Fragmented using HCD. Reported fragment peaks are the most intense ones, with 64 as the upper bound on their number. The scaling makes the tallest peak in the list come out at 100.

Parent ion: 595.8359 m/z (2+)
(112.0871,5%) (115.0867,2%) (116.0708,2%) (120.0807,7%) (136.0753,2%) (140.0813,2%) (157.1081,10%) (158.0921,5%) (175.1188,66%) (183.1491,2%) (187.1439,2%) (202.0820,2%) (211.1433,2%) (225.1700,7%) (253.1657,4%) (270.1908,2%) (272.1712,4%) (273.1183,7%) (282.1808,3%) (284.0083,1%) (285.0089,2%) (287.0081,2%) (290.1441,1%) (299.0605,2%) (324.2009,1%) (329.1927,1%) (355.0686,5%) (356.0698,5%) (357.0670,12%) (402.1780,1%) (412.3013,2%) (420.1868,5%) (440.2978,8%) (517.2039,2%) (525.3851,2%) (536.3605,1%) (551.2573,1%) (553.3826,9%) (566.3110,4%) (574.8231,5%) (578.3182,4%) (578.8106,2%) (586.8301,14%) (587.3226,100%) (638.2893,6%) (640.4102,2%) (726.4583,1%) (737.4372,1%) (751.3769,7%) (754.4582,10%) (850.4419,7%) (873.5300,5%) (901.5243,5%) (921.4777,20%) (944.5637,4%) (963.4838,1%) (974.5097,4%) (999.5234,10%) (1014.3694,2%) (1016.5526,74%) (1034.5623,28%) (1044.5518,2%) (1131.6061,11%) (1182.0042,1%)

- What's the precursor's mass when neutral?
  From (m/z − 1.00728) × 2 we get 1189.657 Da.

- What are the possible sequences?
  {"RLAVISNFDR": "99%"}

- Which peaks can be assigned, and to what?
  imm. R-NH3 at 112.0871 | imm. F at 120.0807 | y1-H2O at 157.1081 | y1-NH3 at 158.0921 | y1 at 175.1188 | SN internal at 202.0820 | b2-NH3 at 253.1657 | b2 at 270.1908 | y2-NH3 at 273.1183 | y2 at 290.1441 | b3-NH3 at 324.2009 | a4 at 412.3013 | y3-NH3 at 420.1868 | b4 at 440.2978 | a5 at 525.3851 | b5-NH3 at 536.3605 | y4 at 551.2573 | b5 at 553.3826 | precursor-H2O^2 at 586.8301 | precursor-NH3^2 at 587.3226 | y5 at 638.2893 | b6 at 640.4102 | a7 at 726.4583 | b7-NH3 at 737.4372 | y6 at 751.3769 | b7 at 754.4582 | y7 at 850.4419 | a8 at 873.5300 | b8 at 901.5243 | y8 at 921.4777 | b9-NH3 at 999.5234 | b9 at 1016.5526 | y9 at 1034.5623

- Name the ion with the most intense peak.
  For m/z 587.3226, the assignment is precursor-NH3^2: the whole peptide after loss of ammonia.

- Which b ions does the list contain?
  b2, b4, b5, b6, b7, b8 and b9.

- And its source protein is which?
  Haloacid dehalogenase-like hydrolase domain-containing protein 3 (HDHD3, Q9BSH5), residues 130 to 139.

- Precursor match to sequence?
  The mass error is +0.4 ppm, as the calculated m/z is 595.8357.